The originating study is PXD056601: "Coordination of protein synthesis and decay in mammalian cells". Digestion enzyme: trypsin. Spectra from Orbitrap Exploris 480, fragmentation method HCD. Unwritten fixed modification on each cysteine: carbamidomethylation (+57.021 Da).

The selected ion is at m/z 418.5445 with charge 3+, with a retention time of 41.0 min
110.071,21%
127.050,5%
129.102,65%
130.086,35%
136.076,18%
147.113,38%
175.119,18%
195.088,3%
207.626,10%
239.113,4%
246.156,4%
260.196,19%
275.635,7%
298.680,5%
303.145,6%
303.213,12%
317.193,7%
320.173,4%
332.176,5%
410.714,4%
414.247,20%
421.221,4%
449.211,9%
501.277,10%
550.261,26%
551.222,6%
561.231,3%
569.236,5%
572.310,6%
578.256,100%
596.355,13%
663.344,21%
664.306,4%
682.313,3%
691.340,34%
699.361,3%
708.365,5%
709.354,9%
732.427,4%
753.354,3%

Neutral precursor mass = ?
Applying (m/z − 1.00728) × 3 yields 1252.612 Da.

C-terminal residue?
R (arginine).

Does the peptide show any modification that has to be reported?
No, none.

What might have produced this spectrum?
EAHGSSLASPAAR (confidence 0.99)

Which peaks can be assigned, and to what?
y1 at 175.119, y2 at 246.156, y3 at 317.193, y4 at 414.247, y4++ at 207.626, y5 at 501.277, y6 at 572.310, b6 at 569.236, b7 at 682.313, b8 at 753.354, b6-H2O at 551.222, b7-H2O at 664.306, immonium H at 110.071

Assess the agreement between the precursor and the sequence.
From the calculated m/z, 418.5459, an error of -3.5 ppm follows.

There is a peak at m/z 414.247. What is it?
For m/z 414.247, the assignment is y4: the last 4 residues (PAAR), charge 1+.